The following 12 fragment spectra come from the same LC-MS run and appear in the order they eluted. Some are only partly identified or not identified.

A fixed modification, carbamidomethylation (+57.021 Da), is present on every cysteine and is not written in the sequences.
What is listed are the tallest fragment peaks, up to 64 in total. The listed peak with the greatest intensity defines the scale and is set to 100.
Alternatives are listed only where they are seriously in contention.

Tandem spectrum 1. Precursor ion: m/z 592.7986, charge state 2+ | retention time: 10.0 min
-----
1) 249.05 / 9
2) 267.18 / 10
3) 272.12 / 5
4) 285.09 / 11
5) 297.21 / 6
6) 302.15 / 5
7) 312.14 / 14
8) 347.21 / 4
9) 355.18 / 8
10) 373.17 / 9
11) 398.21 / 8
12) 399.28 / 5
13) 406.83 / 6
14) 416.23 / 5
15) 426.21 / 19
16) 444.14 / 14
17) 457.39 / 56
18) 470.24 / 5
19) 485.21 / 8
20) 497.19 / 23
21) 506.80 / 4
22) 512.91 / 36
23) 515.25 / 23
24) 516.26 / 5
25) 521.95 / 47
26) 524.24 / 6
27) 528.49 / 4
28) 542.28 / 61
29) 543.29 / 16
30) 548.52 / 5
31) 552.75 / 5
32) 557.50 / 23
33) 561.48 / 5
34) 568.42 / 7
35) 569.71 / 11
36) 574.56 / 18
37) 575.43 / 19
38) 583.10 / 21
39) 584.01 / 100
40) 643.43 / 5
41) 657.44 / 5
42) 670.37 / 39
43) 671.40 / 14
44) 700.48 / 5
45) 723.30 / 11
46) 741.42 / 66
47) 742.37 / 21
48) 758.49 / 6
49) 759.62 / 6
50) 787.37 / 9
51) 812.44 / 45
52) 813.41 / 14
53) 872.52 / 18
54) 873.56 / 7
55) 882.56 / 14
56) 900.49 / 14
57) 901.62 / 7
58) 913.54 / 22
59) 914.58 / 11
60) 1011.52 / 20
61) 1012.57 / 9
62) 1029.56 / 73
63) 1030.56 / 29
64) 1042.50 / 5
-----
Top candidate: no peptide assigned

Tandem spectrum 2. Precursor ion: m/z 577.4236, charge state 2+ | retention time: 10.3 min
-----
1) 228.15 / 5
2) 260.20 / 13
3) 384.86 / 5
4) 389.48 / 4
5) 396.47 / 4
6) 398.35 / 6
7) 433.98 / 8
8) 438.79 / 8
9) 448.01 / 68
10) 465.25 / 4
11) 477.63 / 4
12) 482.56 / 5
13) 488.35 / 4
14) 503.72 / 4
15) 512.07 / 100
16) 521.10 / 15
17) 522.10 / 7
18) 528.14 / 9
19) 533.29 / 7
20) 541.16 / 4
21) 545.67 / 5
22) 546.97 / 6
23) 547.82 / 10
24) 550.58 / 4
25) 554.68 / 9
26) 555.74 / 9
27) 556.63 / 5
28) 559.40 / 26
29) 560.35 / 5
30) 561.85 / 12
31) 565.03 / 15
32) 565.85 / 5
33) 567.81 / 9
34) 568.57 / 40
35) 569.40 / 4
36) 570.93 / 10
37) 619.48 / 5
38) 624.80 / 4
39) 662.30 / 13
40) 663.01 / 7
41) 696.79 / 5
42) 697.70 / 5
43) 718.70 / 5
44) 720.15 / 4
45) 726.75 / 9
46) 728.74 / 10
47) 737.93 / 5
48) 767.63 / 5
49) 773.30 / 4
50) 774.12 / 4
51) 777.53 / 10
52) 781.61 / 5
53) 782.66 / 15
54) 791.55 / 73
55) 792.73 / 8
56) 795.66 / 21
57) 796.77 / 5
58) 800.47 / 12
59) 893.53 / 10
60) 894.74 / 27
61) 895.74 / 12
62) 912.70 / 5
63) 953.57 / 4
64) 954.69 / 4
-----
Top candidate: unknown

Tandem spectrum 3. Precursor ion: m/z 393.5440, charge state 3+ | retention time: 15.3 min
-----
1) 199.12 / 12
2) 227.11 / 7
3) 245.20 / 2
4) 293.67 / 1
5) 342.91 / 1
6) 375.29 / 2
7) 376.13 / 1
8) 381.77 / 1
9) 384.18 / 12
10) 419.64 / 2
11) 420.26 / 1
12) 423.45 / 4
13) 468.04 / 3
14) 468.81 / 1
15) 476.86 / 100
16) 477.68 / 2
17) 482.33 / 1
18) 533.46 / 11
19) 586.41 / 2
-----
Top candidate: no peptide assigned

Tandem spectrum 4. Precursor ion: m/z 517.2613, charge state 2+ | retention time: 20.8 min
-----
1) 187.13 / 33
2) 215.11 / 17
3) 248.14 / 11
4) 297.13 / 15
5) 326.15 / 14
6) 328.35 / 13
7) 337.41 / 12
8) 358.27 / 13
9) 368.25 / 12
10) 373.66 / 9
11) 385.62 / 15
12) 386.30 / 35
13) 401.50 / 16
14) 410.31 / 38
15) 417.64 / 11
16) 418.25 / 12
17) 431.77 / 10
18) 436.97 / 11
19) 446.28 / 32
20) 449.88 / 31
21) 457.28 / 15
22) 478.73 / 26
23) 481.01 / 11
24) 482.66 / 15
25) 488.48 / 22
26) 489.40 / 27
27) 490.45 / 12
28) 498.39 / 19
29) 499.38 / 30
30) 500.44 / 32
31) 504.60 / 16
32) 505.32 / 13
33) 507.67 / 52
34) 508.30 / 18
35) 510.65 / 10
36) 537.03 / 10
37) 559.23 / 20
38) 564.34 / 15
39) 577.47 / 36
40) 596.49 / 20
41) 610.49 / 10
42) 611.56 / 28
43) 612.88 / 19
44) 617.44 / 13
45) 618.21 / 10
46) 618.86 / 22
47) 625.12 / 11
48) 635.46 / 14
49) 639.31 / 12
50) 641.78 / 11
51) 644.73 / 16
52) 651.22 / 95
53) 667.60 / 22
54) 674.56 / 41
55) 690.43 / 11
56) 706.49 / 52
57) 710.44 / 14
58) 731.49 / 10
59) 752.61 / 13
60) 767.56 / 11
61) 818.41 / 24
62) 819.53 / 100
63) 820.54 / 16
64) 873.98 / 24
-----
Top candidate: TLLEGEESR
Confidence: very weak
Competing matches: none found
Interpreted peaks: a2 187.13 | b2 215.11 | b3 328.35 | y7²⁺ 410.31 | b4 457.28 | parent-H2O²⁺ 508.30 | y5 577.47 | y6 706.49 | y7 819.53 | y7 13C 820.54

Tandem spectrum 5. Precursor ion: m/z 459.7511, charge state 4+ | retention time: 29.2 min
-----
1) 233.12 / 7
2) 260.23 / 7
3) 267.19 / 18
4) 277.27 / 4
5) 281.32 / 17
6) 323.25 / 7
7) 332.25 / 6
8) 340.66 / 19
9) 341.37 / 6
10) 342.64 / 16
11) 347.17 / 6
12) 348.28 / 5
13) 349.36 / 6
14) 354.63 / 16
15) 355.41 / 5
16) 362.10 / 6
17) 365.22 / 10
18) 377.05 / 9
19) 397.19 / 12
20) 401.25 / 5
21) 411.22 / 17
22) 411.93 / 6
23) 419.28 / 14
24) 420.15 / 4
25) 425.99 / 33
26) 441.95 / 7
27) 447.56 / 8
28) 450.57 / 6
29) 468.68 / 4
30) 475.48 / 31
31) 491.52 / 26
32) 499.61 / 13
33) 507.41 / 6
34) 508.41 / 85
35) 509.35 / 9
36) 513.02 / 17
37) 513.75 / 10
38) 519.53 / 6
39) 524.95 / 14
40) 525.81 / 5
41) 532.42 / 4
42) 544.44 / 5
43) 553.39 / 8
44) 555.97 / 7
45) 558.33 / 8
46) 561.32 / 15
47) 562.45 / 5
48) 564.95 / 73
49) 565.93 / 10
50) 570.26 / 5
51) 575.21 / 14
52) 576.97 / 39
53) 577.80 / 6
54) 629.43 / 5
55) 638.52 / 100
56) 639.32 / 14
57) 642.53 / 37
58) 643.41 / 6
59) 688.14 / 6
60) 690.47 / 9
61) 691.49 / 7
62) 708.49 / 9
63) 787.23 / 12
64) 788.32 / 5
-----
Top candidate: no peptide assigned

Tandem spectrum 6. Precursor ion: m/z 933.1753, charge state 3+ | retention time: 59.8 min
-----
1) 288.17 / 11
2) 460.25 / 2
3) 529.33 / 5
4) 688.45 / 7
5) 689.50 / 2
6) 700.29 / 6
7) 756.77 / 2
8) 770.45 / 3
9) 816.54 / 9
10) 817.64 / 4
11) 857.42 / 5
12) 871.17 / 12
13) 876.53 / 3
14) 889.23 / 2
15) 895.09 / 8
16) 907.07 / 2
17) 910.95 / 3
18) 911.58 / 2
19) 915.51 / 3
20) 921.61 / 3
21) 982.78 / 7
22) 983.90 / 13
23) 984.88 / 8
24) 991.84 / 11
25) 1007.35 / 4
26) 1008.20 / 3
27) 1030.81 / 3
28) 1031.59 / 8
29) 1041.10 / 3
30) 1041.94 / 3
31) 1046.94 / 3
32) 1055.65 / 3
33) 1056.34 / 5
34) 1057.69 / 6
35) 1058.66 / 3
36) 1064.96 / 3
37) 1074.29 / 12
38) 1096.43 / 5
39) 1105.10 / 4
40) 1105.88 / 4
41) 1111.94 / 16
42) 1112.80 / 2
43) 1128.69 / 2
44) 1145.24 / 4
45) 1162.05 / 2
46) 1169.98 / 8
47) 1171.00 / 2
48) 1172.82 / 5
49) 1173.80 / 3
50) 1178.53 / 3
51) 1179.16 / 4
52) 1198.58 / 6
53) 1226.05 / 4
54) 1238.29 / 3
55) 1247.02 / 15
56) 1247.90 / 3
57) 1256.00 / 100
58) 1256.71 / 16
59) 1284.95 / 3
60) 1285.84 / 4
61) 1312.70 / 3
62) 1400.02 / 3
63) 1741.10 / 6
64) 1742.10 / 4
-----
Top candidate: none found

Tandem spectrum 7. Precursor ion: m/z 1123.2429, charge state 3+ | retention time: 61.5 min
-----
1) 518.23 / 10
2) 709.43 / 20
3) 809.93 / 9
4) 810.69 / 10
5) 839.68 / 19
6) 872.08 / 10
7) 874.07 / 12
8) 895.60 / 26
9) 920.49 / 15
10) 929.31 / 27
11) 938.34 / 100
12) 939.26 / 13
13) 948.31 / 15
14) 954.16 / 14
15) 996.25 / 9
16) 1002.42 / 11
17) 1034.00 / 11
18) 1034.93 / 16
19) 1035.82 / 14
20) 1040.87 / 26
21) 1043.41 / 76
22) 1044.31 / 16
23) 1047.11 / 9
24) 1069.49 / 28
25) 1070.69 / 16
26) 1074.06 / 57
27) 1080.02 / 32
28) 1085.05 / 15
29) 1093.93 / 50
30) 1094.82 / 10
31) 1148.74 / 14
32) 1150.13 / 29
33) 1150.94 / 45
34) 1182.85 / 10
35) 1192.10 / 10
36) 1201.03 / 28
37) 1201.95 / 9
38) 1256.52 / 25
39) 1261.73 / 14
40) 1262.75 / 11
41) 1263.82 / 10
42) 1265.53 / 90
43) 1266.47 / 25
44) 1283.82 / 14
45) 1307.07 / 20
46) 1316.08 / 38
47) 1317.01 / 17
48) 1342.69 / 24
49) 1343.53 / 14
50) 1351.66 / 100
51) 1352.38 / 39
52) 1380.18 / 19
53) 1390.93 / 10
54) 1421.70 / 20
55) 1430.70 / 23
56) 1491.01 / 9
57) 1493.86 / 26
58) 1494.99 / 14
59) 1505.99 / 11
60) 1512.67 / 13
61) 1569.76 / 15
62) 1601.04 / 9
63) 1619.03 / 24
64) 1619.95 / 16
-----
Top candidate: TAGNYASSLKAQQVAEEKGFSQVLWLDGIEK
Confidence: moderate
Competing matches: none found
Interpreted peaks: b16²⁺ or y14²⁺ 810.69 | b20²⁺ or y28-H2O³⁺ 1040.87 | y28³⁺ 1047.11 | b22²⁺ 1148.74 | y24²⁺ 1352.38 | y27²⁺ 1512.67 | y28²⁺ 1569.76

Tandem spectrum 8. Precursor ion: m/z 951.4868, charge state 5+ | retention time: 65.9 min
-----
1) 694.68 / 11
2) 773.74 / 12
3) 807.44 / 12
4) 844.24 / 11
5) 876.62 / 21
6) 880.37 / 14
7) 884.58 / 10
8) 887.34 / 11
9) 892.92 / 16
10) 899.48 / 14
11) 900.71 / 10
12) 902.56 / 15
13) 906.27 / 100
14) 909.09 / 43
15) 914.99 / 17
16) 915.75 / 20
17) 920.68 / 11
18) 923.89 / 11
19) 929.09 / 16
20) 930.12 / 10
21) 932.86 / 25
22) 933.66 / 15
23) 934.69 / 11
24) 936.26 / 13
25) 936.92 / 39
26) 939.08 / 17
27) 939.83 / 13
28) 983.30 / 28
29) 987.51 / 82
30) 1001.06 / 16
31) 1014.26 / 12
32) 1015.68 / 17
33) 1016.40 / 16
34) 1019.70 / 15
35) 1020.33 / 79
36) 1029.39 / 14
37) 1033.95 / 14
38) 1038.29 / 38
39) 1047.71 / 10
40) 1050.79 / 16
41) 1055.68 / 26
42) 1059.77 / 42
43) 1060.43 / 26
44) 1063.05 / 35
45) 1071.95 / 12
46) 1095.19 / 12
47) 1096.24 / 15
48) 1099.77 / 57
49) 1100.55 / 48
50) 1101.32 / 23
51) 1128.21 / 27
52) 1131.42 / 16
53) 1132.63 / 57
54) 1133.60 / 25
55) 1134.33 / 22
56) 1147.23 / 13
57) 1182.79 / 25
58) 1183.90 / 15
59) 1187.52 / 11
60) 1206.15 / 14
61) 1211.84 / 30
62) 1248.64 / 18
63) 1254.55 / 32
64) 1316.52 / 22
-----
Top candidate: no reliable match

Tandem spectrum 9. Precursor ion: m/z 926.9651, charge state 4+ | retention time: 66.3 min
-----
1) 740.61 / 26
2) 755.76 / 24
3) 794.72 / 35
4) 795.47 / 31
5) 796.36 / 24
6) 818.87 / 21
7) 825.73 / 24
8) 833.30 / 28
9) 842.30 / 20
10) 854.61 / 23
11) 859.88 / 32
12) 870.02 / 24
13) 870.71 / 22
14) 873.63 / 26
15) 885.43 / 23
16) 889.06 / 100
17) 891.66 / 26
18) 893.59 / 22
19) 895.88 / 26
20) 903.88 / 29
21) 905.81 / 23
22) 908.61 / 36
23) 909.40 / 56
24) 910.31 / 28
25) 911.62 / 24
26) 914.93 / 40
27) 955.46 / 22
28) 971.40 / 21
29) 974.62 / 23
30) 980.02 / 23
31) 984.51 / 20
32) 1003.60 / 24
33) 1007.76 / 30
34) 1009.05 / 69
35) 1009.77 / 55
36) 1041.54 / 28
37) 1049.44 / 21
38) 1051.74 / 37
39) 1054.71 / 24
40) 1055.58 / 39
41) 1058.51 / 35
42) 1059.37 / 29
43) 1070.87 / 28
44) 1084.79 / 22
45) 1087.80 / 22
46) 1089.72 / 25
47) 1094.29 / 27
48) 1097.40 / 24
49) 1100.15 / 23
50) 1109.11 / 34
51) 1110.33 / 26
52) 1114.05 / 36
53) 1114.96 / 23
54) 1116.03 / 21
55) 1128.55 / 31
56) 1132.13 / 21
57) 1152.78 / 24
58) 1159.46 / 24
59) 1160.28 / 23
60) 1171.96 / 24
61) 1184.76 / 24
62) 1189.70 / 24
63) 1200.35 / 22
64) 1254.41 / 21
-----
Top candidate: unidentified

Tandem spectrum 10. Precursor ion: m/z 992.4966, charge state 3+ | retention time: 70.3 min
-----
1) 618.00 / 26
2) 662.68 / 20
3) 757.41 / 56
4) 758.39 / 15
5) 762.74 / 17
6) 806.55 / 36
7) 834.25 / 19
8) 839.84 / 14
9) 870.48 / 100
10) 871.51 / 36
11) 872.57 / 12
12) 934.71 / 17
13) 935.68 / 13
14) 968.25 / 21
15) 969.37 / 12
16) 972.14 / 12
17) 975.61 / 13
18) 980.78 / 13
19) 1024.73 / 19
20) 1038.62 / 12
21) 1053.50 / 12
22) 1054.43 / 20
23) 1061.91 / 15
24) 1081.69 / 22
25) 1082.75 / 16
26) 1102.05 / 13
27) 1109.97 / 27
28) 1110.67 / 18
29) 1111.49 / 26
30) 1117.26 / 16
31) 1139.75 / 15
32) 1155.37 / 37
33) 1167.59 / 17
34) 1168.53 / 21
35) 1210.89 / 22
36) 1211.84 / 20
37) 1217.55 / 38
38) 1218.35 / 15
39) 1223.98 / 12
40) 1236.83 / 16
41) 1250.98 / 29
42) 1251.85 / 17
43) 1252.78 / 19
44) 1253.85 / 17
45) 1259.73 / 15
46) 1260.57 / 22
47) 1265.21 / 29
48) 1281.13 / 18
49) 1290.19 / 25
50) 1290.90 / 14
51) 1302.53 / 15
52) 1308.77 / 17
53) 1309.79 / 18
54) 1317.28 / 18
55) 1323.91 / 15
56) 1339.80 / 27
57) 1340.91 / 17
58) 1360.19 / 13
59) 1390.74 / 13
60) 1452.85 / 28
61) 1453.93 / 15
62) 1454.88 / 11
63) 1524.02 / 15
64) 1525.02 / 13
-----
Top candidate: none found

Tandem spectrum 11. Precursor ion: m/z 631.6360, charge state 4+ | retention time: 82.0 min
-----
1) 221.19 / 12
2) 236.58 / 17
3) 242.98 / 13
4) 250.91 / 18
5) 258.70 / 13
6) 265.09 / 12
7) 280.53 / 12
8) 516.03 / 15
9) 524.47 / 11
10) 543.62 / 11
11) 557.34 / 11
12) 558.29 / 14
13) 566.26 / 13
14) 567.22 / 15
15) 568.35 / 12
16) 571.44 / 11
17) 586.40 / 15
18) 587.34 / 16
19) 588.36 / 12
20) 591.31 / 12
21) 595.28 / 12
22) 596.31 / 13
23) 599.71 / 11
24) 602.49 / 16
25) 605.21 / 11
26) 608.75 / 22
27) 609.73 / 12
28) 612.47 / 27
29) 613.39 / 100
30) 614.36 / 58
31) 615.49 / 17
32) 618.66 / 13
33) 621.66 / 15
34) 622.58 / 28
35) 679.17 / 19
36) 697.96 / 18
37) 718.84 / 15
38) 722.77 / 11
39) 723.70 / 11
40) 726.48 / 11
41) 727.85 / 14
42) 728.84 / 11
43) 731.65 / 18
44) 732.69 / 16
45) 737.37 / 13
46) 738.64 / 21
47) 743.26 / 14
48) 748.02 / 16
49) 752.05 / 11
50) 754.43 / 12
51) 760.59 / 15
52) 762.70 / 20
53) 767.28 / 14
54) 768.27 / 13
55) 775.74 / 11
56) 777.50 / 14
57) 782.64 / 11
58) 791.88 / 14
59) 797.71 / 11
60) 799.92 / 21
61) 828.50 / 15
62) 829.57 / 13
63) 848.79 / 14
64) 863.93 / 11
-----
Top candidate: no confident match

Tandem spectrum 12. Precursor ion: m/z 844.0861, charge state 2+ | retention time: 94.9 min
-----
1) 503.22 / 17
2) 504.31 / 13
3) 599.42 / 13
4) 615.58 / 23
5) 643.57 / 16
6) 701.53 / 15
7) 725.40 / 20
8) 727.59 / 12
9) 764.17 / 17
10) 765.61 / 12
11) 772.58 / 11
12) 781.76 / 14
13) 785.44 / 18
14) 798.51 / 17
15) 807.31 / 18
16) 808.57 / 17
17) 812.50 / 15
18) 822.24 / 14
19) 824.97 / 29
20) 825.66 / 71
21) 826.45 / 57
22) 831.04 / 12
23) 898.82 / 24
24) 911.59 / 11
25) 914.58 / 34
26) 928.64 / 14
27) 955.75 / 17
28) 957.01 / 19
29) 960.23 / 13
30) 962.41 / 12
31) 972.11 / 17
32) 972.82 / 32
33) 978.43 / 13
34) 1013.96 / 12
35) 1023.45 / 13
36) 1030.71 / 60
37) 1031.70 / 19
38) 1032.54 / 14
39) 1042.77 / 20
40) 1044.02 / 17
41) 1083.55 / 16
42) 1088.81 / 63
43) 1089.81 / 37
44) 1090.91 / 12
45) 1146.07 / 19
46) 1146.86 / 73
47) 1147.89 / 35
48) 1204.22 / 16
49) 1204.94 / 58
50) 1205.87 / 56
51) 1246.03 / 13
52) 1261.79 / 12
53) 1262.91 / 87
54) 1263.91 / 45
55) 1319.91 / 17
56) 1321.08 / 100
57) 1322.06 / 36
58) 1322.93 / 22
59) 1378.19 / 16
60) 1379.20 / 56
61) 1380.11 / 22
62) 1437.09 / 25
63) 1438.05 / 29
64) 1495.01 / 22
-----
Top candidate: no reliable match

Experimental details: The biological material was derived from Bacillus subtilis subsp. subtilis str. 168. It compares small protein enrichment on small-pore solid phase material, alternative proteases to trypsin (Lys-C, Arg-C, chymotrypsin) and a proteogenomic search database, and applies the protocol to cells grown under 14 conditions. Conditions of this sample: strain: 168 trp+; material: cells (intracellular proteins); extract: Arg-C digest; method: LTQ Orbitrap Elite, CID. The sample was digested using trypsin. Fragmentation = CID. The fragment scans are low resolution (about ±0.5 m/z).